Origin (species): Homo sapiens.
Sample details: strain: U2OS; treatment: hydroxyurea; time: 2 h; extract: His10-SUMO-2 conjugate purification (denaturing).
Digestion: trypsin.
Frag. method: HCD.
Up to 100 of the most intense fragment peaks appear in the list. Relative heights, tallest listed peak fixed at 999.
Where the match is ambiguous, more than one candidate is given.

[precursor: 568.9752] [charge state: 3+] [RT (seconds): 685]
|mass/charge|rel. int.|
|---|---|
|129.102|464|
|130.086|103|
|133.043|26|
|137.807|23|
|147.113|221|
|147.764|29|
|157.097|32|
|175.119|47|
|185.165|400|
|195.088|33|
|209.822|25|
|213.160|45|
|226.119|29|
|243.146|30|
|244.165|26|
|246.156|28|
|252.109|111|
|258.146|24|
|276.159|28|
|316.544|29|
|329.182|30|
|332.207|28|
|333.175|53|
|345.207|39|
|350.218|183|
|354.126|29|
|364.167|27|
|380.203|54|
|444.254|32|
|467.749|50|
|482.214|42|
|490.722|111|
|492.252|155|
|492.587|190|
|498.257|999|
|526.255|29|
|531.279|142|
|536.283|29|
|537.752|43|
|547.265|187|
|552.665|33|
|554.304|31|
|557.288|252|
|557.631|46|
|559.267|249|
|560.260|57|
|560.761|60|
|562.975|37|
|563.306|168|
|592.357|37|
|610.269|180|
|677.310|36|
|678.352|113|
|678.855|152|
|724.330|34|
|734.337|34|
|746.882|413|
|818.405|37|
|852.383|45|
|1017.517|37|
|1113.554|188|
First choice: LVHNKPPTMKPEGEK [almost certain, 99%]
PTMs: none | Formula: C75H125N21O22S | Monoisotopic mass: 1703.9029 Da | Mass error: +0.5 ppm | Protein: Cysteine-rich protein 2-binding protein (KAT14, Q9H8E8) | Residues: 204-218 | Protein's organism: Homo sapiens | Neutral mass: 1703.904 Da | Order taken from the database: N4-K5, P7-T8, M9-K10, P11-E12
Assigned peaks: 129.102 y1-H2O, 130.086 y1-NH3, 147.113 y1, 185.165 a2, 213.160 b2, 243.146 int NK, 252.109 int HN, 258.146 y2-H2O, 276.159 y2, 332.207 b3-H2O, 333.175 y3, 345.207 b6++, 350.218 b3, 380.203 int HNK, 444.254 b8++, 498.257 y13+++, 531.279 y14+++, 557.288 y10++, 559.267 y5, 562.975 precursor-H2O+++, 563.306 precursor-NH3+++, 592.357 b5, 678.352 y12++, 678.855 y12++ iso1, 746.882 y13++, 818.405 y7, 1113.554 y10